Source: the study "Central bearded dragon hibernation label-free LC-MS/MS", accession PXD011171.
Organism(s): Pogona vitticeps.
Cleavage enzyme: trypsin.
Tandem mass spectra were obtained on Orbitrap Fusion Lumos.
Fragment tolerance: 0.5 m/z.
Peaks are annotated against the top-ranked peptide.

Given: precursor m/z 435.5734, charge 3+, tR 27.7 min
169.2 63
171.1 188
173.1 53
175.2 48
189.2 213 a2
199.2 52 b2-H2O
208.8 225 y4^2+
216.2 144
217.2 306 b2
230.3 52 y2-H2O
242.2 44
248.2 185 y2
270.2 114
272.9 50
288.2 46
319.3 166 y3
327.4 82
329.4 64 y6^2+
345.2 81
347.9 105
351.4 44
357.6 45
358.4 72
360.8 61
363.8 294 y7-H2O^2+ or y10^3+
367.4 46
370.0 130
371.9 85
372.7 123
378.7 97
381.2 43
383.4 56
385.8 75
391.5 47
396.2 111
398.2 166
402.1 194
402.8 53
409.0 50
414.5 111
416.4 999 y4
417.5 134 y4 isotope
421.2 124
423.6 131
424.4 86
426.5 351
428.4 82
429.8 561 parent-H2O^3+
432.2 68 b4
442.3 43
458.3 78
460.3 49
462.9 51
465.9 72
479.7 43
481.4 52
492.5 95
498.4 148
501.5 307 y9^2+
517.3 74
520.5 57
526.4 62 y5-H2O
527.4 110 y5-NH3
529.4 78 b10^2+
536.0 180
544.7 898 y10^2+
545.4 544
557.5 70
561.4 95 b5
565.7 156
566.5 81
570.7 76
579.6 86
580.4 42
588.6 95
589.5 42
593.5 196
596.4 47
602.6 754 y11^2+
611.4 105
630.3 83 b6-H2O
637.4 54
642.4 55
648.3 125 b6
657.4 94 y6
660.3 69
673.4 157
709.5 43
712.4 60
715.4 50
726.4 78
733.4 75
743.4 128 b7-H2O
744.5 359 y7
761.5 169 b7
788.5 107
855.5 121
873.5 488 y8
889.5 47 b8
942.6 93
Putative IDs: {"TDSKESLKPATK": 0.99}
Mods: none
Chemical formula: C55H97N15O21
Calculated monoisotopic mass: 1303.6983 Da
Bond coverage: 10 of 11
Protein: Microtubule-associated protein 1B (MAP1B, A0A6J0TBL4)
Residues: 537-548
Organism: Pogona vitticeps
Stretches of unproven order: T11-K12